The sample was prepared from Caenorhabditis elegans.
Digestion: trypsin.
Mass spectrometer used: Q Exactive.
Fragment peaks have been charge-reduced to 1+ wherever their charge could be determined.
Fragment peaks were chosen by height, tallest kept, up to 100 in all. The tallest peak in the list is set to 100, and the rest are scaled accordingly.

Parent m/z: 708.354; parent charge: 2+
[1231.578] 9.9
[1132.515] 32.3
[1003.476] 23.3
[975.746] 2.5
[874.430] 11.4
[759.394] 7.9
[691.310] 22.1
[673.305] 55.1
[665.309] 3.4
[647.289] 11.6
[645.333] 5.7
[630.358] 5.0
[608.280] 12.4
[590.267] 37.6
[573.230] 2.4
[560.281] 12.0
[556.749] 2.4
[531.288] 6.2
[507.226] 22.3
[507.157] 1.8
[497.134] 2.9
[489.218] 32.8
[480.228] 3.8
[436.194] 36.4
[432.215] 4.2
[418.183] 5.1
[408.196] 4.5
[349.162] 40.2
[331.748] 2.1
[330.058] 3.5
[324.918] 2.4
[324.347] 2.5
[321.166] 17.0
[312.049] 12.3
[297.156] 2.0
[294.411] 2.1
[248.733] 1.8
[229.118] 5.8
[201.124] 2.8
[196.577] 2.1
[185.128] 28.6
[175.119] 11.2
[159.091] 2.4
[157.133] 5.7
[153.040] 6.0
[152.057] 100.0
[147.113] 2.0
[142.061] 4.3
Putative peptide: LAVEEDEVVQER - confident, 99%
Modifications: none
Formula: C59H98N16O24
Explained intensity: 23%
Backbone bonds with an ion: 9 of 11
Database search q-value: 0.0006
Source protein: Helicase ssl-1 (ssl-1, Q9NEL2)
Location: 1095-1106
Residues the ladder does not order: L1-A2, Q10-E11
Annotated peaks: [(157.13, "a2"), (175.12, "y1"), (185.13, "b2"), (432.22, "y3"), (531.29, "y4"), (630.36, "y5"), (759.39, "y6"), (874.43, "y7"), (1003.48, "y8"), (1132.52, "y9"), (1231.58, "y10")]